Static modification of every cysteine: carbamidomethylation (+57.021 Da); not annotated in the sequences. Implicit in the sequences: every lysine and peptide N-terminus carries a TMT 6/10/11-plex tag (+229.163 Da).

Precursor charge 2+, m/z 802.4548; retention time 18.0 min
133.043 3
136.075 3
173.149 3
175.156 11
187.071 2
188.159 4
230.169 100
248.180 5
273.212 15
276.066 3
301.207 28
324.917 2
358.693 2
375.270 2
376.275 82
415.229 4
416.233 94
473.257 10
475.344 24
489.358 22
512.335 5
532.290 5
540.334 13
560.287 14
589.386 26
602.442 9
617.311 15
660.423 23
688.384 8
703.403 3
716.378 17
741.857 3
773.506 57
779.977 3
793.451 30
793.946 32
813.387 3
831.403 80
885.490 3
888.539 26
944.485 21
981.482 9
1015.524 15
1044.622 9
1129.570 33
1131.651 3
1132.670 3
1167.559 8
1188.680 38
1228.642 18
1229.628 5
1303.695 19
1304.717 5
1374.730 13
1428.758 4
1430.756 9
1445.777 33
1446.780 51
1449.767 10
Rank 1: ADGSGVDLANVK
P(correct): 99%
Modifications: only the fixed ones
Calculated monoisotopic mass: 1602.8983 Da
Precursor mass error: -2.0 ppm
From protein: Electron transfer flavoprotein subunit beta (D0Y83_02625, A0A222ER76)
Position in protein: 21-32
Species: Qipengyuania flava
Interpreted peaks: [(230.169, "intact tag"), (273.212, "a1"), (301.207, "b1"), (376.275, "y1"), (416.233, "b2"), (473.257, "b3"), (475.344, "y2"), (532.290, "a4"), (560.287, "b4"), (589.386, "y3"), (617.311, "b5"), (660.423, "y4"), (688.384, "a6"), (716.378, "b6"), (773.506, "y5"), (793.451, "parent-H2O^2"), (793.946, "parent-NH3^2"), (813.387, "b7-H2O"), (831.403, "b7"), (888.539, "y6"), (944.485, "b8"), (1015.524, "b9"), (1044.622, "y8"), (1129.570, "b10"), (1131.651, "y9"), (1188.680, "y10"), (1228.642, "b11"), (1303.695, "y11")]

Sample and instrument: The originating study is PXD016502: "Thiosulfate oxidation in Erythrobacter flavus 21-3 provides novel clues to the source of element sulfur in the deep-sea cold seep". Organism(s): Qipengyuania flava. Sample conditions: strain: 21-3; genome: CP032228; material: cells; genotype: wild type; medium: 2216E marine broth in artificial seawater. Digestion: trypsin. For these measurements the instrument was Q Exactive Plus and fragmentation was done by HCD.